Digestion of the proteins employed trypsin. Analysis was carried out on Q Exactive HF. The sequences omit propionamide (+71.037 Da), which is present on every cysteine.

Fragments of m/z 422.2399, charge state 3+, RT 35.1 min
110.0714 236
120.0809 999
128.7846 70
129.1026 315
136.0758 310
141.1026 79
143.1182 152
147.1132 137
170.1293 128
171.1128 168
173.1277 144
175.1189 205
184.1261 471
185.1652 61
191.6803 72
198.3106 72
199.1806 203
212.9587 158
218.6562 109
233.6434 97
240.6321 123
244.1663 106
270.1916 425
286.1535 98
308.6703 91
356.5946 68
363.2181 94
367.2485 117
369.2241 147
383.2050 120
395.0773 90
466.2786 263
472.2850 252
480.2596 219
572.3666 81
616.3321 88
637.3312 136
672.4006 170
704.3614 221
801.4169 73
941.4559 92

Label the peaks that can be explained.
147.1132 (y1 +K), 244.1663 (y2 +P), 704.3614 (y6), 801.4169 (y7 +P), 270.1916 (b2 +RL), 367.2485 (b3 +P), 184.1261 (b3^2+), 129.1026 (y1-H2O), 175.1189 (b3-H2O^2+), 120.0809 (imm. F)

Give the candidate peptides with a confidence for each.
RLPPPPESFPK
ID confidence: confident, 99%

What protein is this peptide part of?
NUBP iron-sulfur cluster assembly factor, mitochondrial (NUBPL, E1BE32), residues 342 to 352.

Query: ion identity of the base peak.
The peak at m/z 120.0809 comes from imm. F, that is, the immonium ion of phenylalanine.

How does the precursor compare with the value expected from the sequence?
With a calculated m/z of 422.2398, the error comes to +0.2 ppm.